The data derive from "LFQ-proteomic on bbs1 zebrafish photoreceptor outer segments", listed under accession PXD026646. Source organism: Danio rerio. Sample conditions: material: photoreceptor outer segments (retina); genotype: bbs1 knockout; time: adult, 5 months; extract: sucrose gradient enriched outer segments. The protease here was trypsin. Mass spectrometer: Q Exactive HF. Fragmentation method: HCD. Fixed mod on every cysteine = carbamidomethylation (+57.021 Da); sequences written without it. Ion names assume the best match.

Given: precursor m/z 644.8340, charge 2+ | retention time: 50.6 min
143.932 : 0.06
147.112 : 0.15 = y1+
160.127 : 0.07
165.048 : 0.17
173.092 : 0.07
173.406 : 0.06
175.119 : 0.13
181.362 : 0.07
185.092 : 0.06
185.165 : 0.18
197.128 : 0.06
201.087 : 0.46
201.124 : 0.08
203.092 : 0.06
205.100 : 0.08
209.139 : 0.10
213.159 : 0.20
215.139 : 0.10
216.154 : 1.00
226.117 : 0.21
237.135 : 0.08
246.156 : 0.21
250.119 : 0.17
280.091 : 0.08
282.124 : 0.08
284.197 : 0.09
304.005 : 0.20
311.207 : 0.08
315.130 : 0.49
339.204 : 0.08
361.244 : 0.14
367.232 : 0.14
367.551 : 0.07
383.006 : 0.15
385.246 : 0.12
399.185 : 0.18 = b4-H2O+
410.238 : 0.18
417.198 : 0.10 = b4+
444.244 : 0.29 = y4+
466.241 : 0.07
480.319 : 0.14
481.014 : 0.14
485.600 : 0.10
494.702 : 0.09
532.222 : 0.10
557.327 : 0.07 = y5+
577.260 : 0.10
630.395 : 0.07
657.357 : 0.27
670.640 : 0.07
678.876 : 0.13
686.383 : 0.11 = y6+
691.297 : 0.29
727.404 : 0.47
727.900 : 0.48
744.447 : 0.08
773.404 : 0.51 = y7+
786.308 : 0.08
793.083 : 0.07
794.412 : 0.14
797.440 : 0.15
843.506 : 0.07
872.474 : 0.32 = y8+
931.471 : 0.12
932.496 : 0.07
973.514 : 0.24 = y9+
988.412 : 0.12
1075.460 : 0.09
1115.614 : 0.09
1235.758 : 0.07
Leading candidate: SDLTVSELPAEK
Match confidence: 0.99
Chemical formula: C55H93N13O22; Calculated monoisotopic mass: 1287.6558 Da; Bond coverage: 7 of 11; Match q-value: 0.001; Taxon: Danio rerio; Residues whose order the peaks leave open: S1-L3, P9-E11